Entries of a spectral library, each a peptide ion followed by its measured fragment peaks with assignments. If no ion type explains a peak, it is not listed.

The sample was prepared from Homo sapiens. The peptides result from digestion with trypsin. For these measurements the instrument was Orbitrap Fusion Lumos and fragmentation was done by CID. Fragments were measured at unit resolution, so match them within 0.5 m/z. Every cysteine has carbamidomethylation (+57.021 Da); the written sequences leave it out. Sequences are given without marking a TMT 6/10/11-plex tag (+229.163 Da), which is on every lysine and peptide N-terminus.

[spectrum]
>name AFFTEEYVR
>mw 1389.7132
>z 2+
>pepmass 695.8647
257.2|44 [y2-NH3]
273.2|90 [a1]
301.3|206 [b1]
420.3|145 [a2 or y3-NH3]
437.3|415 [y3]
448.3|185 [b2]
548.4|30 [y4-H2O]
566.4|537 [y4]
595.4|248 [b3]
668.5|52 [a4]
687.0|239 [precursor-H2O++]
796.5|188 [y6]
797.5|83 [y6 iso1]
807.5|57 [b5-H2O]
825.5|604 [b5]
936.5|238 [b6-H2O]
943.5|316 [y7]
944.5|28 [y7 iso1]
954.6|1000 [b6]
1089.6|48 [a7]
1090.6|481 [y8]
1091.7|32 [y8 iso1]
1117.6|500 [b7]
1188.6|31 [a8]
1216.7|379 [b8]
1217.7|24 [b8 iso1]
Estimated probability: 99%